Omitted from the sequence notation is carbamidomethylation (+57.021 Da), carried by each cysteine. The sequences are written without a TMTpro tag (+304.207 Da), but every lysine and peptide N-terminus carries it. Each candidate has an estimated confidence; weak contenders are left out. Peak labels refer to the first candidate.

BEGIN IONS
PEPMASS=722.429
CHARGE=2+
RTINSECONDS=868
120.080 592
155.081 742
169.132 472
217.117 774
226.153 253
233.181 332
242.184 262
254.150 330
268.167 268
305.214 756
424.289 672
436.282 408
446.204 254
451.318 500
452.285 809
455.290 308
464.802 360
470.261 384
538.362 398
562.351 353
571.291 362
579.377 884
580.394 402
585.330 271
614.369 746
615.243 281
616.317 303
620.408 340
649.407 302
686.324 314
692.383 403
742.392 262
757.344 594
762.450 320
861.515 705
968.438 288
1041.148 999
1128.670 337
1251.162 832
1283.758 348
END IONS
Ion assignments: 217.117 [y2], 470.261 [y5], 452.285 [b1], 762.450 [b5], 861.515 [b6], 1128.670 [b9], 424.289 [a1], 254.150 [internal PGV], 268.167 [internal LPG], 120.080 [imm(F)], 305.214 [cleaved tag]
Call: FPGVGVLPGVPT - 99%
PTMs: only the fixed ones; Theoretical neutral mass: 1442.8458 Da; Bonds covered: 6 of 11; From protein: Elastin (ELN, P15502); Location: 160-171; Protein's organism: Homo sapiens; Cleavage: one end was not made by the enzyme

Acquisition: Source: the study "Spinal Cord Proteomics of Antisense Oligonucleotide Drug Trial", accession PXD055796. Sample source (organism): Homo sapiens. Experimental condition: run type: fraction series; material: spinal cord tissue; extract: high-pH reversed-phase peptide fraction; fraction: 23. Proteins were cut into peptides with trypsin. MS instrument: Orbitrap Astral | fragmentation: HCD.